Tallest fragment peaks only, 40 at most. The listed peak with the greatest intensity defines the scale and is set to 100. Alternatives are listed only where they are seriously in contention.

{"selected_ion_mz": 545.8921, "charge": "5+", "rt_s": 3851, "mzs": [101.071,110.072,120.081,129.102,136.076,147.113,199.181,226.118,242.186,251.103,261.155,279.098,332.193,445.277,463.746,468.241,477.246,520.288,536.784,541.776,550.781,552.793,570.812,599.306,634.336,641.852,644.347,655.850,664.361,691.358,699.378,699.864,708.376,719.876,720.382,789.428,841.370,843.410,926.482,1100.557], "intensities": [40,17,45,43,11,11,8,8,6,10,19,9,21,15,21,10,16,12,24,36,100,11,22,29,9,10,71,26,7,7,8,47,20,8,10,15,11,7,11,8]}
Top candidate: LKEVQMHSFPLQFTLHC(+57.02)ALLANK (prob. 99%)
Error: -0.1 ppm
Matched intensity: 83%
Neutral mass: 2724.424 Da
Residues the ladder does not order: L1-K2, E3-S8, C17-L19
Assignments:
101.07 → immonium Q
110.07 → immonium H
120.08 → immonium F
129.10 → y1-H2O
147.11 → y1
242.19 → b2
261.16 → y2
332.19 → y3
445.28 → y4
463.75 → y8 2+
468.24 → b8-H2O 2+
477.25 → b8 2+
520.29 → y9 2+
541.78 → b9-H2O 2+
550.78 → b9 2+
570.81 → y10 2+
599.31 → b10 2+
644.35 → y11 2+
655.85 → b11 2+
699.86 → y12-NH3 2+
708.38 → y12 2+
719.88 → b12 2+
720.38 → b12 2+ iso1
789.43 → y7
926.48 → y8
1100.56 → b9

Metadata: organism=Homo sapiens. The sample: strain: Jurkat; extract: K-GG peptide immunoprecipitation; method: SILAC triple labelling (light/medium/heavy), basic reversed-phase fractionation; fraction: basic reversed-phase fraction 3. The digestion used trypsin. Fragmentation type: HCD.